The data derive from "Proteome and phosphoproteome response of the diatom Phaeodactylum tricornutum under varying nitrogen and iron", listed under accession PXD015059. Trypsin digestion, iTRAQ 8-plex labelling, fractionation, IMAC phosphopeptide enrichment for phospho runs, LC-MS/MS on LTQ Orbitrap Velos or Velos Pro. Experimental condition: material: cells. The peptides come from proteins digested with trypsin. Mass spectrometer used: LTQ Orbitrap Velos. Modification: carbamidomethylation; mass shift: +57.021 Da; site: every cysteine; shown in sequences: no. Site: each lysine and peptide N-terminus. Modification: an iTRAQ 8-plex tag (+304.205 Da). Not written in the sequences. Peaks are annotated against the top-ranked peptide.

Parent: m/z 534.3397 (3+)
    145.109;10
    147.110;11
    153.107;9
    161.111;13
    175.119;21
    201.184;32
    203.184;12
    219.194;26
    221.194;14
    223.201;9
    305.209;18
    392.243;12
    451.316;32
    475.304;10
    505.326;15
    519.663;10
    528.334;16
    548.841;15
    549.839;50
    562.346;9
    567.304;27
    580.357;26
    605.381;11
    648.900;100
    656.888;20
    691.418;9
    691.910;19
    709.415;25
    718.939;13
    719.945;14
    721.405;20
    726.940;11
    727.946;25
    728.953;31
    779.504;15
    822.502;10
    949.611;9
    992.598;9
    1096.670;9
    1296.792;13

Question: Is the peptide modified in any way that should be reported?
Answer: Negative.

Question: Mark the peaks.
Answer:
y1 +R	175.119
y4 +ATK	779.504
y6 +GI	949.611
y6++	475.304
y7 +F	1096.670
y7++	548.841
y8++ +L	605.381
b1 +S	392.243
b2 +L	505.326
b4 +FG	709.415
b5 +I	822.502
b4-H2O	691.418
precursor-H2O+++	528.334
whole tag	305.209

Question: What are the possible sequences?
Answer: SLFGIATKR
Confidence: 0.99

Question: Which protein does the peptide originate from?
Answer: NAD(P)-binding domain-containing protein (PTTT1_LOCUS2834, A0A8J9WZL5), residues 143 to 151.

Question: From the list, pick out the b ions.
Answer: b1, b2, b4 and b5.

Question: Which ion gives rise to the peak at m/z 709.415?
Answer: The peak at m/z 709.415 is the ion b4, which here means the first 4 residues (SLFG), charge 1+.